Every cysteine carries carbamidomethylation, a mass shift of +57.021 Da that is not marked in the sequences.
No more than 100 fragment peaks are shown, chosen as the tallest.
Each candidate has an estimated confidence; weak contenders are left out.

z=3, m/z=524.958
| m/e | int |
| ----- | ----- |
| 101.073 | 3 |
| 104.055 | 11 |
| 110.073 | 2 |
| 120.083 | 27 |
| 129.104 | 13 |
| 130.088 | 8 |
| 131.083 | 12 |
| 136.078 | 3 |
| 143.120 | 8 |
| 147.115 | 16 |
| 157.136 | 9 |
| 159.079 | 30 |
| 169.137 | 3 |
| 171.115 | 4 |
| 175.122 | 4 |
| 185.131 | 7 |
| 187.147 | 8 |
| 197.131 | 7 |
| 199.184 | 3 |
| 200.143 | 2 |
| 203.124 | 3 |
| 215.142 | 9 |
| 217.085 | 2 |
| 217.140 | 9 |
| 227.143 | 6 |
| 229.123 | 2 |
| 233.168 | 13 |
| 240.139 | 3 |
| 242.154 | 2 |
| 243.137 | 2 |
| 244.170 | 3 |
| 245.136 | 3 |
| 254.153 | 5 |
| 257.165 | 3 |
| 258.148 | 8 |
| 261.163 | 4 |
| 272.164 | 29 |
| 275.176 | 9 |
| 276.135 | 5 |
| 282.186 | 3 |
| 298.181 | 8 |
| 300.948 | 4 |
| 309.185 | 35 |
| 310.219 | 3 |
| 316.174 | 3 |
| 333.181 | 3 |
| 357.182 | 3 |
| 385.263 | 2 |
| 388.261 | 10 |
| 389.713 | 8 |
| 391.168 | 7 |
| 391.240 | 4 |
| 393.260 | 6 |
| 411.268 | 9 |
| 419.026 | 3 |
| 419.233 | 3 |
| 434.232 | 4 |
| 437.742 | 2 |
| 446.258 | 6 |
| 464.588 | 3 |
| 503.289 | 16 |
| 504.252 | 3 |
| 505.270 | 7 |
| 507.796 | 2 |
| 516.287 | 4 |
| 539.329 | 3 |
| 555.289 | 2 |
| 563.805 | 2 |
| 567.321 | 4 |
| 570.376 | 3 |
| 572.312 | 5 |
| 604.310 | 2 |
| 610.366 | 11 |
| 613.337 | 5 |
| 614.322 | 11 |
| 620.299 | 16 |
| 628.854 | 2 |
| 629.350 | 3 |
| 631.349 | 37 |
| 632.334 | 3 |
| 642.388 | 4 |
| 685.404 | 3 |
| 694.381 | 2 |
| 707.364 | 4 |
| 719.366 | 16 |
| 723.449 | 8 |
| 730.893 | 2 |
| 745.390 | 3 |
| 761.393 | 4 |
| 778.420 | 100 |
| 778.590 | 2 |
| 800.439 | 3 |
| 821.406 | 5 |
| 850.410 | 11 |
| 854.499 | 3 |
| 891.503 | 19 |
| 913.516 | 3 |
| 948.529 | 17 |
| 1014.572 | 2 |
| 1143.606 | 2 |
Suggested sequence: AKEPLAIMVDATGEK
Confidence in the match: confident, 99%
Other possibilities: n/a
Backbone bonds with an ion: 10 of 14
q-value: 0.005
Order not shown by the fragments: A1-K2, E3-L5, G13-E14
Identified fragments:
* 104.055 = imm. M
* 129.104 = y1-18
* 130.088 = y1-17
* 147.115 = y1
* 200.143 = b2
* 258.148 = y2-18
* 261.163 = b5-18(2+)
* 333.181 = y3
* 419.233 = b8-17(2+)
* 434.232 = y4
* 505.270 = y5
* 539.329 = b5
* 610.366 = b6
* 614.322 = y12-17(2+)
* 620.299 = y6
* 719.366 = y7
* 723.449 = b7
* 850.410 = y8
* 854.499 = b8
Apparently also in the isolation window: TGLFQDLQK [z=2] - b2 159.079, b3 272.164, y2 275.176, y3 388.261, y4 503.289, y5 631.349, y6 778.420, y7 891.503, y8 948.529

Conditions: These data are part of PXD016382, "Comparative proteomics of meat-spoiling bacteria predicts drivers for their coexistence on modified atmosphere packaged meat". Sample conditions: material: bacterial cells; medium: meat simulation medium; time: exponential growth phase. Protease for the digest: trypsin. Fragmentation: HCD; instrument: Q Exactive HF-X.